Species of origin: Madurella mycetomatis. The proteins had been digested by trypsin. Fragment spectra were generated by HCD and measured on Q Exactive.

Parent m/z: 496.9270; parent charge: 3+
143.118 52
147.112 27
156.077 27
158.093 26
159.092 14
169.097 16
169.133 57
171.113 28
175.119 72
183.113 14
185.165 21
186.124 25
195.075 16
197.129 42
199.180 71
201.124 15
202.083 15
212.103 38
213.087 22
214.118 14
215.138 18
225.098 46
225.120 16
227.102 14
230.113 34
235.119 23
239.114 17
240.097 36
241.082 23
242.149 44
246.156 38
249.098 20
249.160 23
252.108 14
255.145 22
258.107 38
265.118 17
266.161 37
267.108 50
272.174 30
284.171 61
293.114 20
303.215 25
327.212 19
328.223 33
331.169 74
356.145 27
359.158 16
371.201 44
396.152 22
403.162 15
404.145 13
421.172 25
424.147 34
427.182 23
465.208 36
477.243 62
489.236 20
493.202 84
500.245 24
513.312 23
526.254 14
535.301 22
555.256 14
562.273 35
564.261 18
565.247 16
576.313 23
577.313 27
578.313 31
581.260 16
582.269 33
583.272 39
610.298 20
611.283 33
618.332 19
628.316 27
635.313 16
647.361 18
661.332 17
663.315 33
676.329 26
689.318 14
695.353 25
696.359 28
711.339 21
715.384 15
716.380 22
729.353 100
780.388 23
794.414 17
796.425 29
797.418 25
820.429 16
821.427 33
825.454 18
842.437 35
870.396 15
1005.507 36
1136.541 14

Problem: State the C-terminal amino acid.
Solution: Lysine, written K.

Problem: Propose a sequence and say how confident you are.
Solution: ILQEYITQESHK
Probability correct: 0.98

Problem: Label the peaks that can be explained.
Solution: {"147.112": "y1", "199.180": "a2", "266.161": "y2-H2O", "284.171": "y2", "371.201": "y3", "500.245": "y4", "610.298": "y5-H2O", "611.283": "y5-NH3", "663.315": "b11-NH3^2", "711.339": "y6-H2O", "729.353": "y6", "842.437": "y7", "1005.507": "y8"}

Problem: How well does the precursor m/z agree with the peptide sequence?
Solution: Theoretical m/z = 496.9279, thus error = -1.9 ppm.

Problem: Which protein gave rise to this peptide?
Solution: AP-1 complex subunit mu-1 (MMYC01_206849, A0A175VY69), residues 130 to 141.